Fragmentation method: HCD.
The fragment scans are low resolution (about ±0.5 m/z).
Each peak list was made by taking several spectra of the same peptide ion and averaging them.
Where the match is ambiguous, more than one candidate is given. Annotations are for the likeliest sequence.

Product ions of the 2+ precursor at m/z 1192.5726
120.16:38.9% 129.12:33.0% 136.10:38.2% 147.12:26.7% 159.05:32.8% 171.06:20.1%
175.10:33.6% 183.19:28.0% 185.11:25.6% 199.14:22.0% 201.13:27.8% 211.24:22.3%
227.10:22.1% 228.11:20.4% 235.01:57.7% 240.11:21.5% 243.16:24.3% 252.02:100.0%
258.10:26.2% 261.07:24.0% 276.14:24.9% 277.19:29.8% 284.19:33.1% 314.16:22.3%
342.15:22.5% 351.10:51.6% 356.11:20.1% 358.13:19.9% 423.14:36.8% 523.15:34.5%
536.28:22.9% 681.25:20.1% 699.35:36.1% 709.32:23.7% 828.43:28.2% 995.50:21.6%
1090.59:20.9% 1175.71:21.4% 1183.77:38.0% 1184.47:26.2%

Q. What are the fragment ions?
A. 120.16 = F immonium, 129.12 = y1-H2O, 136.10 = Y immonium, 147.12 = y1, 159.05 = W immonium, 235.01 = b2-NH3, 252.02 = b2, 258.10 = y2-H2O, 276.14 = y2, 351.10 = b3, 423.14 = y3, 523.15 = b5, 536.28 = y4, 681.25 = a6, 699.35 = y5, 709.32 = b6, 828.43 = y6, 995.50 = b9, 1183.77 = precursor-H2O^2+

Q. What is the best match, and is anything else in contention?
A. NHVGDWGTQFGMLIEYLFEK
Match confidence: 99%

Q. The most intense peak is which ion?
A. The ion at m/z 252.02 is b2, corresponding to the first 2 residues (NH), charge 1+.